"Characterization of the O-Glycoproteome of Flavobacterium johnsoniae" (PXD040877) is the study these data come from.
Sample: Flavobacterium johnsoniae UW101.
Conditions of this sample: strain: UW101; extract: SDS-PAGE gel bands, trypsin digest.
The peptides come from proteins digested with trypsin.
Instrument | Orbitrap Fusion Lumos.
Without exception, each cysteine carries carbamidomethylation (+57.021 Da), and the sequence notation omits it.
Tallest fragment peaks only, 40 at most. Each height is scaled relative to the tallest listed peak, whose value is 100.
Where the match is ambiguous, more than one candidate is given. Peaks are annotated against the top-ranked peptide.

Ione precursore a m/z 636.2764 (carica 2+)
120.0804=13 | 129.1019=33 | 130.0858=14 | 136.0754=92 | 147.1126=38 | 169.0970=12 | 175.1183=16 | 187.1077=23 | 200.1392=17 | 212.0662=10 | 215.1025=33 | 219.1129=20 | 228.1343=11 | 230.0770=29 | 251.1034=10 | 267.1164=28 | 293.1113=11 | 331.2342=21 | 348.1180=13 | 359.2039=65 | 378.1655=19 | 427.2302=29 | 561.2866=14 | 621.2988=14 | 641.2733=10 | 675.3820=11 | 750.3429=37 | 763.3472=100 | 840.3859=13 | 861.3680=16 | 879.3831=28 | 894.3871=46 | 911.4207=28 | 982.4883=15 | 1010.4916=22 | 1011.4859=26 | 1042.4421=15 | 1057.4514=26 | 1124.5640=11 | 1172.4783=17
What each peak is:
763.3472 y7
136.0754 imm(Y)
894.3871 y8
147.1126 y1
215.1025 b2
129.1019 y1-H2O
1057.4514 y9
187.1077 a2
331.2342 y3
378.1655 b3
200.1392 y2-H2O
1172.4783 y10
130.0858 y1-NH3
561.2866 y5
Possible identities:
* VDYMSDDDLAK	99%
Monoisotopic mass: 1270.5387 Da; Mass error: -0.4 ppm; Share of listed intensity explained: 49%; Bond coverage: 7 of 10; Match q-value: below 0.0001; Protein: Polysaccharide export protein (Fjoh_0353, A5FN31); Protein positions: 35-45; Order taken from the database: S5-D6, L9-A10